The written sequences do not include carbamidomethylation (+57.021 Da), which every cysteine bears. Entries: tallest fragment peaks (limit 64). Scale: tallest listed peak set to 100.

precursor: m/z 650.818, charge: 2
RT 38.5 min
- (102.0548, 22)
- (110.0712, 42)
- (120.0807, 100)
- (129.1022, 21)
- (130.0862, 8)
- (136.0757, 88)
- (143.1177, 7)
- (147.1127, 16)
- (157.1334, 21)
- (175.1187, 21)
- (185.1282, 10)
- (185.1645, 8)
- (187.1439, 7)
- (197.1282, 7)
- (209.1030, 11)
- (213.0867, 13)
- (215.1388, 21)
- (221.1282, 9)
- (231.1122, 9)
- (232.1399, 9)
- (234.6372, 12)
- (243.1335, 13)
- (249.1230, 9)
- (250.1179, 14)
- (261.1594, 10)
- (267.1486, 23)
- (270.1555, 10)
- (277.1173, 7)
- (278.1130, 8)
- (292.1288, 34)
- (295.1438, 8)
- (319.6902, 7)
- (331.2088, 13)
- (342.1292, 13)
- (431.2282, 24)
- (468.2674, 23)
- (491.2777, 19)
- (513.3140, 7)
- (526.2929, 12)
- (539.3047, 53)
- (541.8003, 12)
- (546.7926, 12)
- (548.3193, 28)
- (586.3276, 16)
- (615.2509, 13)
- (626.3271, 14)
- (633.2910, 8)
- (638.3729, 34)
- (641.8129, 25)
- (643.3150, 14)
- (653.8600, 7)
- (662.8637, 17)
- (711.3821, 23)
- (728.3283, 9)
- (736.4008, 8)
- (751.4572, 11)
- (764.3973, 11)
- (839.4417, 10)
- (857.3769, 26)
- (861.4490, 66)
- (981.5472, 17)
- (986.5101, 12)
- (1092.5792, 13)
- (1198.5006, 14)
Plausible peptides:
- QGEFQYPIYR [0.99]
PTMs: none
Monoisotopic mass: 1299.6248 Da
Cleavages seen: 5 of 9
Precursor neutral mass: 1299.621 Da
Order not shown by the fragments: Q1-E3, P7-Y9
Peak assignments: [(175.1187, "y1"), (548.3193, "y4"), (711.3821, "y5"), (839.4417, "y6"), (986.5101, "y7"), (641.8129, "prec-18^2+"), (102.0548, "imm. E"), (120.0807, "imm. F"), (136.0757, "imm. Y")]

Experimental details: Protein digestion was performed with trypsin. Instrument: Orbitrap Exploris 480; fragmentation: HCD.